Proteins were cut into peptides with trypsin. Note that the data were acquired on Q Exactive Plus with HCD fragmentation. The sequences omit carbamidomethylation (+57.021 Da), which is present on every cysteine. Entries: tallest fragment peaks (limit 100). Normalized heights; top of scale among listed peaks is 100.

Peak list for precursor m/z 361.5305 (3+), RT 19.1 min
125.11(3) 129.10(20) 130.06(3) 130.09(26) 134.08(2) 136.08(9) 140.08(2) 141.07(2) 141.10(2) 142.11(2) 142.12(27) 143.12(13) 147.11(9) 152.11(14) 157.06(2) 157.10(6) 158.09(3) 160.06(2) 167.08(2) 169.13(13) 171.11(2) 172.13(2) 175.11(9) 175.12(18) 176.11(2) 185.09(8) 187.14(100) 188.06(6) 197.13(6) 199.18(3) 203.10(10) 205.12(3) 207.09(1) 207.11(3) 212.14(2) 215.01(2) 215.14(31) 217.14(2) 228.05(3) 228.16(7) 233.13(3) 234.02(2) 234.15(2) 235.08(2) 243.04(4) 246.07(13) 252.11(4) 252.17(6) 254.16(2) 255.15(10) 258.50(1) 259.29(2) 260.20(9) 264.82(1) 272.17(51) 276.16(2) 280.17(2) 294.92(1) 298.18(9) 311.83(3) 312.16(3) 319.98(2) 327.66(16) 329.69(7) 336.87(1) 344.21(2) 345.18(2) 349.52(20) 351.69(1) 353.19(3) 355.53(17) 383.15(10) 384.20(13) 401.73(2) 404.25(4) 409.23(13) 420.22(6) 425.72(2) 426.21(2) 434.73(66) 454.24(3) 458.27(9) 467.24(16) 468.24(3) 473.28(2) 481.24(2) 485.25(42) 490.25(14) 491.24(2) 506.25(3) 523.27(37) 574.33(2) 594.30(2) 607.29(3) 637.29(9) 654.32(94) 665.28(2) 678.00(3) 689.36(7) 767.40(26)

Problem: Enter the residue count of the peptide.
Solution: 9 residues.

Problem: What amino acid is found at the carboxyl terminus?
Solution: Arginine, R.

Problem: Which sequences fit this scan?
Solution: LTTIMNHPR (99%)

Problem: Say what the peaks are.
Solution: [(175.12, "y1"), (272.17, "y2"), (409.23, "y3"), (205.12, "y3(2+)"), (523.27, "y4"), (654.32, "y5"), (327.66, "y5(2+)"), (767.40, "y6"), (384.20, "y6(2+)"), (434.73, "y7(2+)"), (485.25, "y8(2+)"), (215.14, "b2"), (158.09, "y1-NH3"), (254.16, "y2-H2O"), (255.15, "y2-NH3"), (506.25, "y4-NH3"), (637.29, "y5-NH3"), (425.72, "y7-H2O(2+)"), (426.21, "y7-NH3(2+)"), (197.13, "b2-H2O"), (298.18, "b3-H2O"), (187.14, "a2"), (355.53, "parent-H2O(3+)"), (175.11, "internal TT-CO"), (185.09, "internal TT-H2O"), (203.10, "internal TT"), (252.11, "internal NH"), (383.15, "internal MNH")]

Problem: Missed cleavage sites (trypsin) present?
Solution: None were missed.

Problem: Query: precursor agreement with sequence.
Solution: Expected m/z 361.5307; deviation -0.5 ppm.

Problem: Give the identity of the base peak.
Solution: The ion at m/z 187.14 is a2, corresponding to the first 2 residues (LT), charge 1+, minus CO.